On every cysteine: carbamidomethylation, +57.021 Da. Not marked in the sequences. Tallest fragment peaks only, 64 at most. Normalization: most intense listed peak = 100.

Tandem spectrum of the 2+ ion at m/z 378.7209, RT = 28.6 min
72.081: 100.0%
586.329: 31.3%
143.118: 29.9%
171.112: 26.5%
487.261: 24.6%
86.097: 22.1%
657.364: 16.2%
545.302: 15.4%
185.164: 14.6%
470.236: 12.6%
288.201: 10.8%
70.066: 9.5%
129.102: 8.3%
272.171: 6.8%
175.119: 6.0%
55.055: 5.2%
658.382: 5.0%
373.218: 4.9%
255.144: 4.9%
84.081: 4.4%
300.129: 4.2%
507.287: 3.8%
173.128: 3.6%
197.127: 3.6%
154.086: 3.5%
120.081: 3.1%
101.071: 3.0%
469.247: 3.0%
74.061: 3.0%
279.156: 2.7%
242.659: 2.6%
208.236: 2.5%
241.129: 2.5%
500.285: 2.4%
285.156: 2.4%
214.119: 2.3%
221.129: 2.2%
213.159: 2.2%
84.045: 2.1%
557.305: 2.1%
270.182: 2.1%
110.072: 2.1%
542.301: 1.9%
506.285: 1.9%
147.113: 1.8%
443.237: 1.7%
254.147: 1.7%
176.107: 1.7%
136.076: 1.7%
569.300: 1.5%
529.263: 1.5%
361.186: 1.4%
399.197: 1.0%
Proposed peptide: VAVNTPR
How sure: almost certain
Not ruled out: n/a
Modifications: none
Precursor mass error: -2.3 ppm
Backbone bonds with an ion: 6 of 6
From protein: Bifunctional NAD(P)H-hydrate repair enzyme (nnrD, A0A9R0NRE0)
Precursor neutral mass: 755.427 Da
Peak identities:
- 175.119: y1
- 272.171: y2
- 373.218: y3
- 487.261: y4
- 586.329: y5
- 657.364: y6
- 171.112: b2
- 270.182: b3
- 255.144: y2-NH3
- 469.247: y4-H2O
- 470.236: y4-NH3
- 569.300: y5-NH3
- 285.156: y5-NH3++
- 143.118: a2
- 214.119: internal-VN
- 70.066: imm(P)
- 72.081: imm(V)
- 74.061: imm(T)

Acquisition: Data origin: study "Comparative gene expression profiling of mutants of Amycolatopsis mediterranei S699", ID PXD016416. The material is from Amycolatopsis mediterranei S699. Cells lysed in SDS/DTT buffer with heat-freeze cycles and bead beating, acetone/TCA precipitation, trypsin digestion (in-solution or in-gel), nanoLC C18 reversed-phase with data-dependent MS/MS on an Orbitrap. The sample: material: cells. The sample was digested using trypsin. Data were collected on Q Exactive.